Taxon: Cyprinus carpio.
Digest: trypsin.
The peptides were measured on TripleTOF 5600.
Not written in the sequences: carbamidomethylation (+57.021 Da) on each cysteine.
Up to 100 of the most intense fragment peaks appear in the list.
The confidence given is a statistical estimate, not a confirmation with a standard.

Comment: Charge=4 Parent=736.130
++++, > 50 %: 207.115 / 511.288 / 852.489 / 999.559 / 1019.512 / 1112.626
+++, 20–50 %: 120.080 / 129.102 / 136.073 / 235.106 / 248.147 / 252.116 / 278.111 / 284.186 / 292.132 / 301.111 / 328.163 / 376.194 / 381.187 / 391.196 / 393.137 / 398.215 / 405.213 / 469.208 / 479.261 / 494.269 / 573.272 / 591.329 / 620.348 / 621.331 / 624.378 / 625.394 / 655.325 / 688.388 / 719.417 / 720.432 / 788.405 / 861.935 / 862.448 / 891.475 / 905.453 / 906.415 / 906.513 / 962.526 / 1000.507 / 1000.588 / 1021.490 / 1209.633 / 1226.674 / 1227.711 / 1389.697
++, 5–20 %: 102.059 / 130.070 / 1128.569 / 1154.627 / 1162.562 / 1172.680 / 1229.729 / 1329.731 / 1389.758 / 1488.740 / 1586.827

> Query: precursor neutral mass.
2940.491 Da, which is the difference m/z − 1.00728 multiplied by 4.

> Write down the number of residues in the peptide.
It contains 26 residues.

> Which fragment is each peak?
398.215 is y3; 511.288 is y4; 624.378 is y5; 852.489 is y7; 999.559 is y8; 1112.626 is y9; 1226.674 is y10; 1389.758 is y11; 788.405 is y13(2+); 861.935 is y14(2+); 905.453 is y15(2+); 620.348 is b6; 719.417 is b7; 1019.512 is b10; 129.102 is y1-18; 381.187 is y3-17; 494.269 is y4-17; 720.432 is y6-17; 1209.633 is y21-17(2+); 906.415 is b17-18(2+); 1389.697 is b25-17(2+); 235.106 is int(SF); 278.111 is int(YN); 301.111 is int(GDQ); 391.196 is int(YNL); 393.137 is int(DYN); 405.213 is int(SGFL); 120.080 is F immonium; 136.073 is Y immonium

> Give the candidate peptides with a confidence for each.
- SKSGFLVGDQISFADYNLFDLLLNHK (secure)

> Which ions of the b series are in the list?
b6, b7 and b10.

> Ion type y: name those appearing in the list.
y3, y4, y5, y7, y8, y9, y10, y11, y13, y14 and y15.

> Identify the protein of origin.
Glutathione S-transferase (A0A8C1Y5T2), residues 179 to 204 (not unique: other genes encoding it, 10).